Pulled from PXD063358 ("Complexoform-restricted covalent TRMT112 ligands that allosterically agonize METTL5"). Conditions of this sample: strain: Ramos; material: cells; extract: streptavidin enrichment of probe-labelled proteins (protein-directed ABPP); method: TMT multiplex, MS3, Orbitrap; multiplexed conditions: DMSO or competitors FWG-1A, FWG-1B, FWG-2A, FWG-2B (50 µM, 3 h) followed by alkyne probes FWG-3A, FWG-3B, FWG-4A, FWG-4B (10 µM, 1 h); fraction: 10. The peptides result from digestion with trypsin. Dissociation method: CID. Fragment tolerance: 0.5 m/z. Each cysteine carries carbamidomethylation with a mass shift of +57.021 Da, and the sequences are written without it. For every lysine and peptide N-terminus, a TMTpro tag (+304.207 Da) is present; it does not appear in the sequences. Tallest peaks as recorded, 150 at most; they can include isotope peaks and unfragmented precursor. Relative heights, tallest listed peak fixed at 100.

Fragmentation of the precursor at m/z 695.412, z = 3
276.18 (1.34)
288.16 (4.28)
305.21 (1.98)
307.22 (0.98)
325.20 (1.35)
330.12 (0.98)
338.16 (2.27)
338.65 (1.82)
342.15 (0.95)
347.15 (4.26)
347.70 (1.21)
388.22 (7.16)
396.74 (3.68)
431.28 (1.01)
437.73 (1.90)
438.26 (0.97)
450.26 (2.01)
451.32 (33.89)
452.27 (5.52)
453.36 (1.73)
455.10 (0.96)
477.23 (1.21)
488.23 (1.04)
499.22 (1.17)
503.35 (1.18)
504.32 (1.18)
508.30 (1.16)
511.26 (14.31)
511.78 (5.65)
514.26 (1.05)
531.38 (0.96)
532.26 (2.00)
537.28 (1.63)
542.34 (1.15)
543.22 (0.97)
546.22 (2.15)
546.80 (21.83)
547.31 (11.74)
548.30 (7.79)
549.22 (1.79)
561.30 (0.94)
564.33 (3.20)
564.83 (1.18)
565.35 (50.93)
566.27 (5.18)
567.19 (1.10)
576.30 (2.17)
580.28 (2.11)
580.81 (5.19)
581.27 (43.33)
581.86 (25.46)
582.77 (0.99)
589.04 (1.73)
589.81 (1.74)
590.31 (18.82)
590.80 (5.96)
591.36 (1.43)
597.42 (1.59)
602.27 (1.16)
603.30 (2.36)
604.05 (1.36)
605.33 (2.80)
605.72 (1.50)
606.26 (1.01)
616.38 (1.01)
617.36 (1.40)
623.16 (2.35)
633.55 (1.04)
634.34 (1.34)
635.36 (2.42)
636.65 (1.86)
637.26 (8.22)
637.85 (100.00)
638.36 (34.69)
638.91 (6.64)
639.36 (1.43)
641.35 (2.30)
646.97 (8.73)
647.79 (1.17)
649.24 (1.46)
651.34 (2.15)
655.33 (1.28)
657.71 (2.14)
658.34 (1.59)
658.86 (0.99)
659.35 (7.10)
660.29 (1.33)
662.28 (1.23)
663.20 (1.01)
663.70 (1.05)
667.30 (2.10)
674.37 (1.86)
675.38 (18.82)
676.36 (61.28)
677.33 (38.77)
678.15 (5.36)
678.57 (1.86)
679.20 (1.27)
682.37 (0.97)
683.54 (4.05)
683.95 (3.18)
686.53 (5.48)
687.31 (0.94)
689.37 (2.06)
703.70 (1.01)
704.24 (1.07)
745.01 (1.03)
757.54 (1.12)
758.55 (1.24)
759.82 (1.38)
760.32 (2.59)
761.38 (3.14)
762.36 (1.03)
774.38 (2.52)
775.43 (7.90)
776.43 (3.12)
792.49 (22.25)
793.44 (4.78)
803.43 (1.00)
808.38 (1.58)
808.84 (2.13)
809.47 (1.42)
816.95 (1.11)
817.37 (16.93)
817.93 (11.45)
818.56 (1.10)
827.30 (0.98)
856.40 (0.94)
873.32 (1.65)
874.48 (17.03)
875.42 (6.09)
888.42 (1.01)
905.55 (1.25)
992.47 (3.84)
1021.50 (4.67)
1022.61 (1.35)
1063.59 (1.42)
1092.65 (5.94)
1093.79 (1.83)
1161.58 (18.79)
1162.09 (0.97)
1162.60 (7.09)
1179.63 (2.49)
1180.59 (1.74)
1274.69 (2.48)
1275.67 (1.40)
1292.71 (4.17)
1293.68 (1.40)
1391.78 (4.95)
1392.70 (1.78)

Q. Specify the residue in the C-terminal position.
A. K, that is, lysine.

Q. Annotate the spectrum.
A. [(451.32, "y1 +K"), (565.35, "y2 +N"), (792.49, "y4 +VQ"), (992.47, "y6 +SL"), (761.38, "b4"), (874.48, "b5 +I"), (1021.50, "b6 +F"), (511.26, "b6^2"), (1092.65, "b7 +A"), (546.80, "b7^2"), (1179.63, "b8 +S"), (590.31, "b8^2"), (1292.71, "b9 +L"), (646.97, "b9^2"), (1391.78, "b10 +V"), (817.37, "b12^2 +QN"), (675.38, "y3-H2O"), (676.36, "y3-NH3"), (775.43, "y4-NH3"), (1161.58, "b8-H2O"), (581.27, "b8-H2O^2"), (1274.69, "b9-H2O"), (637.85, "b9-H2O^2"), (452.27, "y1 iso1"), (566.27, "y2 iso1"), (762.36, "b4 iso1"), (776.43, "y4-NH3 iso1"), (793.44, "y4 iso1"), (875.42, "b5 iso1"), (1022.61, "b6 iso1"), (1093.79, "b7 iso1"), (1180.59, "b8 iso1"), (1275.67, "b9-H2O iso1"), (1293.68, "b9 iso1"), (1392.70, "b10 iso1")]

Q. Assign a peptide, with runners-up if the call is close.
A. ILDDIFASLVQNK, probability 99%

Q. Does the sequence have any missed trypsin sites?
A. There are none.